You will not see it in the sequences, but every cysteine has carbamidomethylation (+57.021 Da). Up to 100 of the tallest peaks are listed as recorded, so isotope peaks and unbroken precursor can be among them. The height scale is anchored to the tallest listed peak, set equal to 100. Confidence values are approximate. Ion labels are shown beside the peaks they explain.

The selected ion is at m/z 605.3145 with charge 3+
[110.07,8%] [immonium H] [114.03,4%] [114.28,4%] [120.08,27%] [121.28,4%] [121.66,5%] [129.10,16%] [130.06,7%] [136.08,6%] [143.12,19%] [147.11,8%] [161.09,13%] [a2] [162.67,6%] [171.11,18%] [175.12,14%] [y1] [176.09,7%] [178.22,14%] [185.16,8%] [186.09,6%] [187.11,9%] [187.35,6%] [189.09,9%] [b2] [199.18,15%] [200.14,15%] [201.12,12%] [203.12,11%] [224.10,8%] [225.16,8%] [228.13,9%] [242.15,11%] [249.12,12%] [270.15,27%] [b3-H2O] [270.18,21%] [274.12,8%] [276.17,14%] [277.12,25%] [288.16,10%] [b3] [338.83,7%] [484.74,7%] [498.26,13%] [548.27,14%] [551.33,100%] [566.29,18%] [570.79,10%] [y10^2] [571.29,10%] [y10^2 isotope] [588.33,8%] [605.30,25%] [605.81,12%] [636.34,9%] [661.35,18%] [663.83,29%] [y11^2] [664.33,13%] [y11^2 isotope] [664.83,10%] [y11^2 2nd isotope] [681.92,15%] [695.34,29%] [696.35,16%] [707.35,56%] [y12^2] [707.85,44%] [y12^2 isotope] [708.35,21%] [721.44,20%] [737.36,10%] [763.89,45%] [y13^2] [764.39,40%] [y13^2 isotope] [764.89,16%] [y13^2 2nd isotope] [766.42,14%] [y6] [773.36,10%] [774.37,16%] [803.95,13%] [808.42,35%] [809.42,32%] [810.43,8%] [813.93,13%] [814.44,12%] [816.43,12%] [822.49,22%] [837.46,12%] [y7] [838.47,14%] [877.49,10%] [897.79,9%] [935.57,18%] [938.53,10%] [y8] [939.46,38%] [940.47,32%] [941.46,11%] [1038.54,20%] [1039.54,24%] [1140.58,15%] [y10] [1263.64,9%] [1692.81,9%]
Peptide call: TSVLSWSDTAHVLNQR 0.99
Mods: none
Chemical formula: C78H124N24O26
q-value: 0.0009

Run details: Proteins were digested with trypsin. Measured on Orbitrap Fusion Lumos (HCD).